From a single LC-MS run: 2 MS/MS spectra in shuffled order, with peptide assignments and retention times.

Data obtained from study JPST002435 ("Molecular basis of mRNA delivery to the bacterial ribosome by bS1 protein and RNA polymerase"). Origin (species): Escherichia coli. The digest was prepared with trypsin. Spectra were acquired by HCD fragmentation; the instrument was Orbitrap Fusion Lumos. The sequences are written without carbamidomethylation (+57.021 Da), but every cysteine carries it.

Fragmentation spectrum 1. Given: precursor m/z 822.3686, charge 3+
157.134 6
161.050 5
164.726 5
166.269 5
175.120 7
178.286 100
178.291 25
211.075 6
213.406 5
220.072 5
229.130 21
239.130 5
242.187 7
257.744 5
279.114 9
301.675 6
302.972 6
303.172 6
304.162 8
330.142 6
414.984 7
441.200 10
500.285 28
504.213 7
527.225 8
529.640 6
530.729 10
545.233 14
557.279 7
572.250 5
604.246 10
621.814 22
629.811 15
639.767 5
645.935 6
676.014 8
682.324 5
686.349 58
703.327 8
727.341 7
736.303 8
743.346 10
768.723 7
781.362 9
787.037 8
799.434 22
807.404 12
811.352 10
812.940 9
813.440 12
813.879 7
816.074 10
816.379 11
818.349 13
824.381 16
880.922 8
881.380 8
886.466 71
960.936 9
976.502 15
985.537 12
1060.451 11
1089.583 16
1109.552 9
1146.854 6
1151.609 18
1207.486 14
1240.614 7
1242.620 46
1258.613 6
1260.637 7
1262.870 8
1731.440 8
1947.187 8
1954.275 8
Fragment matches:
y1+	175.120
y2+	304.162
b3+	330.142
y4+	500.285
b5-H2O+	527.225
b5+	545.233
y11++	629.811
y6+	686.349
y12++	703.327
y7+	799.434
b7+	818.349
y14++	824.381
y15++	880.922
y8+	886.466
y16++	960.936
y9+	985.537
b9+	1060.451
b10+	1207.486
y11-H2O+	1240.614
y11+	1258.613
First choice: SNQNTCINQM[Oxidation]P[Oxidation]CVSLGEPVER (confidence 90%)
RT (min): 52.4

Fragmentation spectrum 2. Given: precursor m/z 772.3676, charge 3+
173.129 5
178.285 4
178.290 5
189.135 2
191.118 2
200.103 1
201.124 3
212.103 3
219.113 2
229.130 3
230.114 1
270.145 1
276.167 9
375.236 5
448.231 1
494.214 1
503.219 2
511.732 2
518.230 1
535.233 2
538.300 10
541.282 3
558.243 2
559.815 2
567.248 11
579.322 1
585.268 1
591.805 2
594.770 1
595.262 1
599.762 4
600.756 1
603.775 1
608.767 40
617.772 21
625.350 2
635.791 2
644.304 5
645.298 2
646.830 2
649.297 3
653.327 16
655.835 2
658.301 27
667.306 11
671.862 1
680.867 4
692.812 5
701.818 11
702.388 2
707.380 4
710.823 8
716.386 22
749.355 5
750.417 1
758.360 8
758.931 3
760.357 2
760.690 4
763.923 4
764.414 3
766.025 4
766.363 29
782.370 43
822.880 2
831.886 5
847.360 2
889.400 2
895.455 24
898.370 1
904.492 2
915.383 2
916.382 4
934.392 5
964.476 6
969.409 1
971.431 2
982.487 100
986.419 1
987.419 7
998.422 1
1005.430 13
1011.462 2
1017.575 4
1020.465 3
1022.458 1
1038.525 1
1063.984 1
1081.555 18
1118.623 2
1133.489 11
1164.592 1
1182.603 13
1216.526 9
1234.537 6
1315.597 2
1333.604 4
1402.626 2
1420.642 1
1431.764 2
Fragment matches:
TV-CO internal	173.129
y1+	189.135
a2+	191.118
AQ internal	200.103
TV internal	201.124
QT-H2O internal	212.103
b2+	219.113
QT internal	230.114
y2+	276.167
y3+	375.236
y7++	448.231
b10-H2O++	494.214
b10++	503.219
y4+	538.300
y9++	541.282
b11-H2O++	558.243
b11++	567.248
y10++	591.805
b12-H2O++	608.767
b12++	617.772
b6+	645.298
y11-H2O++	646.830
y5+	653.327
y11++	655.835
b13-H2O++	658.301
b13++	667.306
b14-H2O++	701.818
b14++	710.823
b15-H2O++	758.360
p-H2O+++	766.363
y6+	782.370
b16-H2O++	822.880
b16++	831.886
b8+	847.360
b17++	889.400
y7+	895.455
b9-H2O+	916.382
b9+	934.392
y8-H2O+	964.476
y8+	982.487
b10-H2O+	987.419
b10+	1005.430
b19-H2O++	1011.462
b19++	1020.465
b20++	1063.984
y9+	1081.555
b11+	1133.489
y10-H2O+	1164.592
y10+	1182.603
b12-H2O+	1216.526
b12+	1234.537
b13-H2O+	1315.597
b13+	1333.604
b14-H2O+	1402.626
b14+	1420.642
First choice: FASTHTDSSAQTVSLEDYVSR[Methyl] (confidence 90%)
RT (min): 55.8